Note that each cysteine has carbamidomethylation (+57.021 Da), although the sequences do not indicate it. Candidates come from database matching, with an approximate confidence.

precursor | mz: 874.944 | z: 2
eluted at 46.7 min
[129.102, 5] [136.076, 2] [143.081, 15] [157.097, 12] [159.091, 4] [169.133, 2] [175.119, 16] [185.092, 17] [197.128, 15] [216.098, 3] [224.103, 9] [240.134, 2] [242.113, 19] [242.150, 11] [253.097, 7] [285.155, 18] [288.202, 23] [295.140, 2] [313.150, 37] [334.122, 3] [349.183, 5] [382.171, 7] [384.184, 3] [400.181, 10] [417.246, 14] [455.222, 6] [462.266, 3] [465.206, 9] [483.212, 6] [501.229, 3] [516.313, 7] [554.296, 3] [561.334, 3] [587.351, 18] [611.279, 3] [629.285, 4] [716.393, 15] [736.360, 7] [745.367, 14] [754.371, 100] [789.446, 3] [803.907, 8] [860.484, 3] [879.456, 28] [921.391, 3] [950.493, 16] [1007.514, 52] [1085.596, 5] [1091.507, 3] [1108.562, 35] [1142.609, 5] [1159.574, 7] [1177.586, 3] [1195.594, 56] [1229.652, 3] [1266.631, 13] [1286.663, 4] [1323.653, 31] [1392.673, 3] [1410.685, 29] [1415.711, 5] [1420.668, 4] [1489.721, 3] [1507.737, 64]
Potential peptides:
- AAVPSGASTGAYEAVELR (secure)
Formula: C75H121N21O27; Bond coverage: 16 of 17; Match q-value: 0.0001; Neutral mass: 1747.873 Da
Assigned peaks: 175.119 (y_1) | 288.202 (y_2) | 417.246 (y_3) | 516.313 (y_4) | 587.351 (y_5) | 716.393 (y_6) | 879.456 (y_7) | 950.493 (y_8) | 1007.514 (y_9) | 1108.562 (y_10) | 1195.594 (y_11) | 1266.631 (y_12) | 1323.653 (y_13) | 1410.685 (y_14) | 1507.737 (y_15) | 754.371 (y_15++) | 803.907 (y_16++) | 143.081 (b_2) | 242.150 (b_3) | 554.296 (b_7) | 1177.586 (y_11-H2O) | 1392.673 (y_14-H2O) | 1489.721 (y_15-H2O) | 745.367 (y_15-H2O++) | 157.097 (internal PS-CO) | 169.133 (internal VP-CO) | 185.092 (internal PS) | 197.128 (internal VP) | 216.098 (internal SGA) | 224.103 (internal PSG-H2O) | 242.113 (internal PSG) | 313.150 (internal PSGA) | 400.181 (internal PSGAS) | 501.229 (internal PSGAST) | 136.076 (imm Y)

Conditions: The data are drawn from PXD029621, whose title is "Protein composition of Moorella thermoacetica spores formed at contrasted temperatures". The sample under study is from Moorella thermoacetica ATCC 39073. Sample details: strain: ATCC 39073; material: spores; treatment: sporulation at 55 °C; medium: meat liver agar; extract: total spore protein extract. Digestion was done with trypsin. Spectra from Exactive Plus, fragmentation method HCD.